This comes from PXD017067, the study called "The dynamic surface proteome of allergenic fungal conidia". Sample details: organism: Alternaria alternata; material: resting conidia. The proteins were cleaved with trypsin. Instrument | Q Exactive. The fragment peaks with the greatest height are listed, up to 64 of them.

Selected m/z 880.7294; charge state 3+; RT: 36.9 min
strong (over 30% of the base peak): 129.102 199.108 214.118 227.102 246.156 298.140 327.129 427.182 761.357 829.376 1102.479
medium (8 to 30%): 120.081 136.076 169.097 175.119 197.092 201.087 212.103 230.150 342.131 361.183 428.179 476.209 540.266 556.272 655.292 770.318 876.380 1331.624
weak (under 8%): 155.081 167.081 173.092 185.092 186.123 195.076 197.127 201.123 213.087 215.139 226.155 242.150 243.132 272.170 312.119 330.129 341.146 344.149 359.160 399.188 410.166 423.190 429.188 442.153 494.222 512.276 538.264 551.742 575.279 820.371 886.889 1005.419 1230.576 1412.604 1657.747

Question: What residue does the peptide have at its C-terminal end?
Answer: The residue is arginine (R).

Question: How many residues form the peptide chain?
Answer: Residues: 23.

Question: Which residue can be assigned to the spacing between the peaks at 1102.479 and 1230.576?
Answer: Subtraction gives 128.097, which matches the residue mass of lysine (K) (128.095).

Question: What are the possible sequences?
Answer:
1) VNPEAEIDDPNDTKPEDWVDDAR, almost certain, 99%

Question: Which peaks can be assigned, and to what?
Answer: [(173.092, "int(EA-CO)"), (175.119, "y1"), (185.092, "int(DP-CO)"), (186.123, "a2"), (197.092, "b2-NH3"), (199.108, "int(PE-CO)"), (201.087, "int(EA)"), (212.103, "int(NP)"), (213.087, "int(DP)"), (214.118, "b2"), (215.139, "int(EI-CO)"), (226.155, "int(KP)"), (227.102, "int(PE)"), (230.150, "int(TK)"), (243.132, "int(EI)"), (246.156, "y2"), (298.140, "int(PEA)"), (312.119, "int(EAE-H2O)"), (327.129, "int(DPN)"), (330.129, "int(EAE)"), (341.146, "int(NPE)"), (342.131, "int(PED)"), (361.183, "y3"), (423.190, "b4-NH3"), (427.182, "int(PEAE)"), (428.179, "int(PNDT)"), (476.209, "y4"), (494.222, "b5-NH3"), (540.266, "int(PEAEI)"), (551.742, "y9^2"), (556.272, "int(PNDTK)"), (575.279, "y5"), (655.292, "int(PEAEID)"), (761.357, "y6"), (820.371, "y14-H2O^2"), (829.376, "y14^2"), (876.380, "y7"), (886.889, "y15^2"), (1005.419, "y8"), (1102.479, "y9"), (1230.576, "y10"), (1331.624, "y11"), (1657.747, "y14")]

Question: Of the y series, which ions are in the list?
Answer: y1, y2, y3, y4, y5, y6, y7, y8, y9, y10, y11, y14 and y15.

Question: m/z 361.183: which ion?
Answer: m/z 361.183 is assigned as y3, that is, the last 3 residues (DAR), charge 1+.